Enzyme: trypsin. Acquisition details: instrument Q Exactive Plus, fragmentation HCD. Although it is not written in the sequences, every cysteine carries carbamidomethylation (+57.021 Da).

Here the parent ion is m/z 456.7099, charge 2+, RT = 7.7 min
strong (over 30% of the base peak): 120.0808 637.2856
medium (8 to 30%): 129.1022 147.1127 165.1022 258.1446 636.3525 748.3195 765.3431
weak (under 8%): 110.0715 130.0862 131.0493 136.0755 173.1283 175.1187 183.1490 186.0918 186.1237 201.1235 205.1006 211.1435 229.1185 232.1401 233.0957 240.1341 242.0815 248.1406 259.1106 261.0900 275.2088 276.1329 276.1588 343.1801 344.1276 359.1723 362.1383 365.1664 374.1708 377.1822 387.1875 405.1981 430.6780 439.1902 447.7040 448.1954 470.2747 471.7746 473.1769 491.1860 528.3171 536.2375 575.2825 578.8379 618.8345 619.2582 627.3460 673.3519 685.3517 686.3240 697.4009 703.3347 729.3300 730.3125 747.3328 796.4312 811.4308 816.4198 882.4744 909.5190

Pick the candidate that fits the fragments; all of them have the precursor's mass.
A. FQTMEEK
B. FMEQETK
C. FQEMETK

A (FQTMEEK).

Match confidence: 99%
Identified fragments: 120.0808 (imm. F), 637.2856 (y5), 748.3195 (y6-NH3), 129.1022 (y1-H2O), 765.3431 (y6), 147.1127 (y1), 258.1446 (y2-H2O), 276.1329 (b2), 387.1875 (y3-H2O), 536.2375 (y4), 259.1106 (b2-NH3), 276.1588 (y2), 405.1981 (y3), 130.0862 (y1-NH3), 374.1708 (y6-H2O(2+)), 747.3328 (y6-H2O), 233.0957 (internal TM), 362.1383 (internal TME), 205.1006 (internal TM-CO), 448.1954 (parent-NH3(2+)), 447.7040 (parent-H2O(2+)), 619.2582 (b5-H2O), 261.0900 (internal ME), 344.1276 (internal TME-H2O), 248.1406 (a2), 377.1822 (b3), 359.1723 (b3-H2O)